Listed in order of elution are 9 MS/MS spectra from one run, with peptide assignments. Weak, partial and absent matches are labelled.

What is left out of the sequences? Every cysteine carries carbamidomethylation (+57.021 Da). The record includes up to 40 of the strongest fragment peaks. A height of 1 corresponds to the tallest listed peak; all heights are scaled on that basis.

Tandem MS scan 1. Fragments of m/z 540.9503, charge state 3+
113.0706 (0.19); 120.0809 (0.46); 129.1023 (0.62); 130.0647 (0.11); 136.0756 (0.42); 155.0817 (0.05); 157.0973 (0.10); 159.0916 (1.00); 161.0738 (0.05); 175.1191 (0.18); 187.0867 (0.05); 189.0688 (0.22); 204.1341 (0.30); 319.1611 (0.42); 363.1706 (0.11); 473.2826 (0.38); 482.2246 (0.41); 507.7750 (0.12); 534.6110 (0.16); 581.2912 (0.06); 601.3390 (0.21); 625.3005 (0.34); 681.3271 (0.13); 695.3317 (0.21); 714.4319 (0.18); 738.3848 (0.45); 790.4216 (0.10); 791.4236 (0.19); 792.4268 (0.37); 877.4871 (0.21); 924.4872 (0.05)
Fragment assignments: 120.0809 imm. F; 136.0756 imm. Y; 175.1191 y1; 363.1706 b7-H2O 2+; 473.2826 y5; 507.7750 y9 2+; 534.6110 parent-H2O 3+; 601.3390 y6; 714.4319 y7; 877.4871 y8
Leading candidate: QAGFTTHYLQGAGLR with an M+1 precursor - probable, 90%

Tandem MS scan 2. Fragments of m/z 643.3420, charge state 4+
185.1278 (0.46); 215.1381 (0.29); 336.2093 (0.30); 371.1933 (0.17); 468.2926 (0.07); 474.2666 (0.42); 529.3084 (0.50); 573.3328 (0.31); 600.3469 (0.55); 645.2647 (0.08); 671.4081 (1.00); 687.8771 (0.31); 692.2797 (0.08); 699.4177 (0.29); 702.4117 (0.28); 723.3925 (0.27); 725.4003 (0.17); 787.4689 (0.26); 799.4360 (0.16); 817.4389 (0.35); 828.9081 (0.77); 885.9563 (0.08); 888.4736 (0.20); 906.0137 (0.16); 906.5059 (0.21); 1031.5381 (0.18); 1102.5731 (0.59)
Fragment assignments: 336.2093 y6 2+; 671.4081 y6; 725.4003 y13 2+; 828.9081 b14 2+; 906.0137 y16 2+
Leading candidate: KNECQVTLFPRPADIEPLKADK with an M+1 precursor - uncertain, 60% or something unlisted - uncertain, 40%

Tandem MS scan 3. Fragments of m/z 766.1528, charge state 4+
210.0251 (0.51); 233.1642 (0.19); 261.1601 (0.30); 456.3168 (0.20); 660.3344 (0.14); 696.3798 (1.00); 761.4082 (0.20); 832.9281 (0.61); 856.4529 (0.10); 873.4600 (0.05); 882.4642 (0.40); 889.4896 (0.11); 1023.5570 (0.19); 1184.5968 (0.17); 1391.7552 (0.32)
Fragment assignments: 233.1642 a2; 261.1601 b2; 660.3344 b6; 696.3798 y13 2+; 761.4082 parent-H2O 4+; 832.9281 y16 2+; 856.4529 b8; 873.4600 y17-H2O 2+; 882.4642 y17 2+; 1023.5570 y9; 1184.5968 b11; 1391.7552 y13
Leading candidate: LFVN[Deamidated]GQPVAEQLVGSEPGTLGSAQLYKEK with an M+1 precursor - probable, 85% or something unlisted - outside chance, 15%

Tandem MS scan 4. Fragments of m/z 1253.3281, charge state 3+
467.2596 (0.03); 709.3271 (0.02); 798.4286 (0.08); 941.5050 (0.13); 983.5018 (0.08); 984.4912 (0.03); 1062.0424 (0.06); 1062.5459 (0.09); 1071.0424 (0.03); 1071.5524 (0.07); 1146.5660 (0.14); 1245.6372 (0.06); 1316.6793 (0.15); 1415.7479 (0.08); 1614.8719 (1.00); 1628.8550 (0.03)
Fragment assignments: 467.2596 y9 2+; 1071.5524 y20 2+; 1146.5660 b11
Leading candidate: QLASRTSTATEEIARVVQQNEQLAQAAVSIIDTSK with an M+1 precursor - uncertain, 55% or something unlisted - uncertain, 45%

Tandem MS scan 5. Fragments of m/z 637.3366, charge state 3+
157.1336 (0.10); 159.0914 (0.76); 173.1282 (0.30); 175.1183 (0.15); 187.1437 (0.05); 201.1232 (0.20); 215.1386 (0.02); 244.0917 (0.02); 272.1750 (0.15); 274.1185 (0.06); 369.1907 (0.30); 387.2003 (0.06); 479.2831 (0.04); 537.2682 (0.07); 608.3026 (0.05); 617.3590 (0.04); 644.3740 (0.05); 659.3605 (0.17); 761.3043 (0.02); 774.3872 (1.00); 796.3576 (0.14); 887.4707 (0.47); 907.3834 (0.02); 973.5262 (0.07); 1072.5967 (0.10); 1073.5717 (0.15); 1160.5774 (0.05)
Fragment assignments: 175.1183 y1; 272.1750 y2; 973.5262 y8; 1072.5967 y9
Leading candidate: QHGGEIKSVM[Oxidation]EALQLPR with an M+1 precursor - favoured, 70% or something unlisted - outside chance, 30%

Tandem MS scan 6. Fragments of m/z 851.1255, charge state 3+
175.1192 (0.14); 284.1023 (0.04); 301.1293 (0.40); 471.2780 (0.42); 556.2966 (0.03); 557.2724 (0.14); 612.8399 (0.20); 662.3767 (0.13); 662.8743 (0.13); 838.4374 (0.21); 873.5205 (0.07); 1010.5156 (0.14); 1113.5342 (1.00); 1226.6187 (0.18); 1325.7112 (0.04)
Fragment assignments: 175.1192 y1; 301.1293 b2; 556.2966 b10 2+; 557.2724 y9 2+; 612.8399 b11 2+; 662.3767 b12 2+; 662.8743 b12 2+ isotope; 1113.5342 y9; 1226.6187 y10; 1325.7112 y11
Leading candidate: YHSTLKPGLNIVIPYMDVVAYR with an M+2 precursor - probable, 90%

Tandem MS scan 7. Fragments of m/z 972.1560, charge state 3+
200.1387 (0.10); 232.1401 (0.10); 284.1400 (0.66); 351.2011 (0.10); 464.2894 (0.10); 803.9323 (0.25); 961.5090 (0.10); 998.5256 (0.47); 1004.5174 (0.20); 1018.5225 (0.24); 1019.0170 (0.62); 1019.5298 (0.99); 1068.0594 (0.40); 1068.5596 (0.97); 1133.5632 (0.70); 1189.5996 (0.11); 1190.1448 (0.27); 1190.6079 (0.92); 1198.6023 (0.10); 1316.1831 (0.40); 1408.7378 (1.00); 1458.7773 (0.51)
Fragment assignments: 351.2011 y3; 464.2894 y4; 1018.5225 y19 2+; 1019.0170 y19 2+ isotope; 1068.0594 y20 2+; 1068.5596 y20 2+ isotope; 1133.5632 y21 2+; 1458.7773 y14
Leading candidate: VSMN[Deamidated]TLMVDVTDFPDVKGGNEVVLFGK with an M+2 precursor - outside chance, 30% or VSMNTLMVDVTDFPDVKGGNEVVLFGK with an M+3 precursor - outside chance, 25% or something unlisted - uncertain, 45%
The extra dalton could be deamidation or an isotope peak.

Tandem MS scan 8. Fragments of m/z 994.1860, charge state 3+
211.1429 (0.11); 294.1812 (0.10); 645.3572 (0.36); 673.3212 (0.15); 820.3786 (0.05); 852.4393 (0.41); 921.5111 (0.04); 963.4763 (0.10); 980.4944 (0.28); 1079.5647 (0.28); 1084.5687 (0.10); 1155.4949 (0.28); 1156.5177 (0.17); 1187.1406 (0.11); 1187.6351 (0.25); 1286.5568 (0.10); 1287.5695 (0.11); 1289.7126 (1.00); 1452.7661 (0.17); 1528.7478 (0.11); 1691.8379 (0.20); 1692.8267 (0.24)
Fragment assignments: 211.1429 internal PI; 645.3572 y12 2+; 852.4393 y8; 963.4763 y9-NH3; 980.4944 y9; 1079.5647 y10; 1084.5687 b19-H2O 2+; 1187.1406 y21 2+; 1187.6351 y21 2+ isotope; 1289.7126 y12; 1452.7661 y13; 1691.8379 b14
Leading candidate: YTSQQPIAIHEFLYPLVQGYDSVALK - uncertain, 55% or something unlisted - uncertain, 45%

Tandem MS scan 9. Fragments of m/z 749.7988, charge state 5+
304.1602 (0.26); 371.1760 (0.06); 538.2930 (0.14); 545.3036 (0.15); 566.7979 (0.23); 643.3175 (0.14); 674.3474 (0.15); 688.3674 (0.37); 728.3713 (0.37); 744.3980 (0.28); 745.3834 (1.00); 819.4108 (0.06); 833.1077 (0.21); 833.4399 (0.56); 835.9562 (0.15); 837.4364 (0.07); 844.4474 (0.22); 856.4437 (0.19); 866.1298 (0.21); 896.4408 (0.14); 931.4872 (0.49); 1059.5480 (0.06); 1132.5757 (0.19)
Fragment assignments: 304.1602 y2; 545.3036 y4; 674.3474 y5; 728.3713 y6-NH3; 745.3834 y6; 844.4474 y7; 931.4872 y8; 1059.5480 y9
Leading candidate: QMGVPVHINIEEIRKPELDGM[Oxidation]LVAQSVAQ[Deamidated]QLER - outside chance, 30% or QM[Oxidation]GVPVHINIEEIRKPELDGMLVAQSVAQ[Deamidated]QLER - outside chance, 25% or something unlisted - uncertain, 45%
Too few site-determining ions to place the modification firmly.

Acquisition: The sample originates from Pseudomonas putida KT2440. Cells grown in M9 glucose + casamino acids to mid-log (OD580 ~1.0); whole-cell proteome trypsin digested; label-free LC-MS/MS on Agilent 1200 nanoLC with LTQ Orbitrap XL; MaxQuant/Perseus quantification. Conditions of this sample: strain: PaW85 (KT2440 isogenic); material: whole cells; genotype: truA deletion; medium: M9 glucose + casamino acids; time: mid-log phase. Proteins were proteolysed with trypsin. The mass spectrometer used for acquisition was LTQ Orbitrap XL.